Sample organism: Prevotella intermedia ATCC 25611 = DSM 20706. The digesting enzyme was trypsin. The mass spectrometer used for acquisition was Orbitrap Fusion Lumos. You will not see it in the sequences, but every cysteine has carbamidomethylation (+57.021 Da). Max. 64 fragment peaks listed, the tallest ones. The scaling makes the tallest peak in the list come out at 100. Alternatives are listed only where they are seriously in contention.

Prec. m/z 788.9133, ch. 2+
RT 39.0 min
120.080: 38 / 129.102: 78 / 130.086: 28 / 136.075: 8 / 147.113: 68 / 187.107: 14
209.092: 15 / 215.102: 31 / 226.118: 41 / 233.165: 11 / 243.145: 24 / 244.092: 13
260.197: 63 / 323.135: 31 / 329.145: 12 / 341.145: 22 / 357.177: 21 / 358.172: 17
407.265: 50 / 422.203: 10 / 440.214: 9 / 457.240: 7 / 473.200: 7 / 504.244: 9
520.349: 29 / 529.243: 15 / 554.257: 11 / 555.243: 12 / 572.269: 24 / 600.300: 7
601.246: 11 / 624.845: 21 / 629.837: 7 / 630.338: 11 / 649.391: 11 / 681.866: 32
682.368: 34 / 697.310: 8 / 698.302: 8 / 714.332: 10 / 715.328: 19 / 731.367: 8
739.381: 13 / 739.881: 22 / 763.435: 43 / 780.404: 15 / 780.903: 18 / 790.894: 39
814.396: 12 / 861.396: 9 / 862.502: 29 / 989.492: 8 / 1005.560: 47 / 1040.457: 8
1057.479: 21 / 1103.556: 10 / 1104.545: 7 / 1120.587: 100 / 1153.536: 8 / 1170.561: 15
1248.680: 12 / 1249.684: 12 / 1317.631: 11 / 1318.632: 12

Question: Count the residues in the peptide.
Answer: 13 amino acid residues.

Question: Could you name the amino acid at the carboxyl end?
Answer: Lysine, symbol K.

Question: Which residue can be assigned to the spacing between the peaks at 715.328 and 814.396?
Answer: The distance between the peaks is 99.068, which fits the residue mass of valine (V), 99.068.

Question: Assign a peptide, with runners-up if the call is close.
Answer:
1. VDNKDE[+14.0157]VNELFIK (prob. 0.90)

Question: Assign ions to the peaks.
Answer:
y1 +K 147.113
y2 +I 260.197
y3 +F 407.265
y4 +L 520.349
y5 +E 649.391
y6 +N 763.435
y7 +V 862.502
y8 +E[+14.0157] 1005.560
y9 +D 1120.587
y10 +K 1248.680
y10^2 624.845
y11^2 +N 681.866
y12^2 +D 739.381
b2 +VD 215.102
b3 +N 329.145
b4 +K 457.240
b5 +D 572.269
b6 +E[+14.0157] 715.328
b7 +V 814.396
b9 +NE 1057.479
b9^2 529.243
b10 +L 1170.561
b11 +F 1317.631
y1-18 129.102
y1-17 130.086
y9-17 1103.556
b4-17 440.214
b5-18 554.257
b5-17 555.243
b6-18 697.310
b6-17 698.302
b9-17 1040.457
b10-17 1153.536
a2 187.107
prec-17^2 780.404
int(NK) 243.145
int(NE) 244.092
int(E[+14.0157]VN) 357.177
int(DNK) 358.172
int(DNKD) 473.200
int(NELF) 504.244
immonium F 120.080
y11^2 isotope 682.368
y12^2 isotope 739.881
prec-17^2 isotope 780.903
y10 isotope 1249.684
b11 isotope 1318.632

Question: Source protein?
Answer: Uncharacterized protein (CTM59_11410, A0A2M8TIR9), residues 130 to 142; the same sequence is also encoded elsewhere (other genes: 3).

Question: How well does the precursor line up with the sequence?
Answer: -1.5 ppm, based on a calculated m/z of 788.9145.